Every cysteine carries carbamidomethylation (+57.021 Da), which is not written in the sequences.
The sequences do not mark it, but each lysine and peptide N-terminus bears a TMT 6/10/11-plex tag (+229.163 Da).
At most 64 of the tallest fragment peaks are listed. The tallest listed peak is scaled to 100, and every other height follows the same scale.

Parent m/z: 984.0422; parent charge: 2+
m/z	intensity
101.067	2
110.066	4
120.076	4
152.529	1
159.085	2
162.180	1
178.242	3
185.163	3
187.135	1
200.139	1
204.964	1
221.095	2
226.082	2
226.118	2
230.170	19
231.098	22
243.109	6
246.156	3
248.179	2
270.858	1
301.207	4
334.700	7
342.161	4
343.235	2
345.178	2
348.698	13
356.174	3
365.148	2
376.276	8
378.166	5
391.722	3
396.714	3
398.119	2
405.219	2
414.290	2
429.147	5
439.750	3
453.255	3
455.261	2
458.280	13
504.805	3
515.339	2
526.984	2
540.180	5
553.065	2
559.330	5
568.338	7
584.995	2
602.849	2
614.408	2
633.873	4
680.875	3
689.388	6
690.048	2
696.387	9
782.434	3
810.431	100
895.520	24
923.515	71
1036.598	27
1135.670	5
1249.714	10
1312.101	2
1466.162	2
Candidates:
1. IDTHNIIVNQLVFPD | high, 99%
Modified residues: only the fixed ones
Elemental formula: C87[13C]4H144N21[15N]O26
Explained intensity: 72%
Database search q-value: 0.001
Protein: ATPase GET3 (GET3, O43681)
Location: 270-284
Species: Homo sapiens
Measured neutral mass: 1966.070 Da
Specificity: one end was not made by the enzyme
Peak identities:
- whole tag, 230.17
- y2, 231.10
- internal-NQ, 243.11
- y3, 378.17
- internal-IVNQ, 455.26
- b2, 458.28
- b3, 559.33
- b8++, 568.34
- b10-NH3++, 680.88
- b10++, 689.39
- b4, 696.39
- a5, 782.43
- b5, 810.43
- a6, 895.52
- b6, 923.52
- b7, 1036.60
- b8, 1135.67
- b9, 1249.71

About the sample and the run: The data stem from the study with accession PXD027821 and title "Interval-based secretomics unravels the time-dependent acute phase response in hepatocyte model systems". organism=Homo sapiens. Conditions of this sample: material: secretome (cell culture supernatant). Protease used: trypsin. Mass spectrometer used: Q Exactive.